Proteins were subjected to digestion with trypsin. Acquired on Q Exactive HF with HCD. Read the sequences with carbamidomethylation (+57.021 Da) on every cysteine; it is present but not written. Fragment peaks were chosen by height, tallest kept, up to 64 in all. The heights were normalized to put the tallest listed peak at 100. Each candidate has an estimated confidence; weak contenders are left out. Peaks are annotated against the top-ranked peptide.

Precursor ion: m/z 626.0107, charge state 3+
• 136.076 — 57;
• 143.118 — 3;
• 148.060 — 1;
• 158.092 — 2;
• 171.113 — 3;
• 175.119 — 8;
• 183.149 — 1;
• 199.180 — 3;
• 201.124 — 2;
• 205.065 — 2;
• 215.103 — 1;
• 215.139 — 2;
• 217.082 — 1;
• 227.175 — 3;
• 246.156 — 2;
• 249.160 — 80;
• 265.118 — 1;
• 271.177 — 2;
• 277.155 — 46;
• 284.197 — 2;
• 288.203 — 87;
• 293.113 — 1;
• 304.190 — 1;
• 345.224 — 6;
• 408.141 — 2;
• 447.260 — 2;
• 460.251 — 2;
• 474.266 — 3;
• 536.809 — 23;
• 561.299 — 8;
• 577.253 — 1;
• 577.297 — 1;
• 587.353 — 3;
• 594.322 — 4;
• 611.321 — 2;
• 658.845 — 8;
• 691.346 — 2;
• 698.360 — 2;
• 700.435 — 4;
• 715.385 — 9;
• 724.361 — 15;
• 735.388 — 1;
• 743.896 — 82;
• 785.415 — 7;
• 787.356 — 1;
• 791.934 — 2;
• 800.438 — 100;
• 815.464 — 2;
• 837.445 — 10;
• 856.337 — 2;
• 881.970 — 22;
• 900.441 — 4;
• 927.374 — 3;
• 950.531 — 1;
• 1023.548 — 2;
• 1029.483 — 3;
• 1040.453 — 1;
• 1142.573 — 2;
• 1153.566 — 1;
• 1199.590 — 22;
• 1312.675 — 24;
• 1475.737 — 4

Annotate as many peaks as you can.
800.438: y14++ | 288.203: y2 | 743.896: y13++ | 249.160: a2 | 136.076: imm Y | 277.155: b2 | 536.809: y9++ | 881.970: y15++ | 715.385: y12++ | 175.119: y1 | 658.845: y11++ | 594.322: y10++ | 700.435: y6 | 474.266: y4 | 171.113: IG internal | 587.353: y5 | 199.180: LI-CO internal | 143.118: IG-CO internal | 227.175: LI internal | 271.177: y2-NH3 | 447.260: b4 | 284.197: IGL internal | 815.464: y7 | 158.092: y1-NH3 | 735.388: y13-NH3++ | 217.082: DT internal

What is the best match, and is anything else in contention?
LYIGLEDTRDLIADLR
Match probability: 0.99

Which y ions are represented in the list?
y1, y2, y4, y5, y6, y7, y9, y10, y11, y12, y13, y14 and y15.

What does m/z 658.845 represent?
That peak, m/z 658.845, is y11++: the last 11 residues (EDTRDLIADLR), charge 2+.